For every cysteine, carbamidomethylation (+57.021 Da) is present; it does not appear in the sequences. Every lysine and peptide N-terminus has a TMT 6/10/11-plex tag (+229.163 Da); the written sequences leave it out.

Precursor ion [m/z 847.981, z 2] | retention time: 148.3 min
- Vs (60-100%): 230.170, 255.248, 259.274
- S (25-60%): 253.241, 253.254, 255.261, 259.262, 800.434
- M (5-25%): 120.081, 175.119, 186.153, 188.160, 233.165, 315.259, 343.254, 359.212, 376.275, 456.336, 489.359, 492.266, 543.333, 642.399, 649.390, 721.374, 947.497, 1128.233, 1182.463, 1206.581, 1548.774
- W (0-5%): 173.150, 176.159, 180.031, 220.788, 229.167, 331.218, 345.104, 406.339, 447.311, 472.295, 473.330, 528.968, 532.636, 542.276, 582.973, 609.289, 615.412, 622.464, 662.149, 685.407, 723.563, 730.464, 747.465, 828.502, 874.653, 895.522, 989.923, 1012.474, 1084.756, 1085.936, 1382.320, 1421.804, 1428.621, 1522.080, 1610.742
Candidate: ILNDDFVCIK - almost certain
PTMs: only the fixed ones
Molecular formula: C71[13C]8H129N15[15N]2O21S
Calculated mass: 1693.9479 Da
Intensity explained: 29%
Bond coverage: 8 of 9
Protein: Spermatogenesis-associated protein 20-like TRX domain-containing protein (MGAL_10B087539, A0A8B6CKT3)
Organism: Mytilus galloprovincialis
Measured neutral mass: 1693.947 Da
Residues whose order the peaks leave open: N3-D4
Annotated peaks: y1+ at 376.275, y2+ at 489.359, y3+ at 649.390, y5+ at 895.522, b1+ at 343.254, b2+ at 456.336, b4+ at 685.407, b5+ at 800.434, b6+ at 947.497, a1+ at 315.259, F immonium at 120.081, whole tag at 230.170

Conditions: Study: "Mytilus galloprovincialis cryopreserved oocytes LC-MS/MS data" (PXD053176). The biological source of the sample is Mytilus galloprovincialis. The digesting enzyme was trypsin. Instrument = LTQ Orbitrap Elite.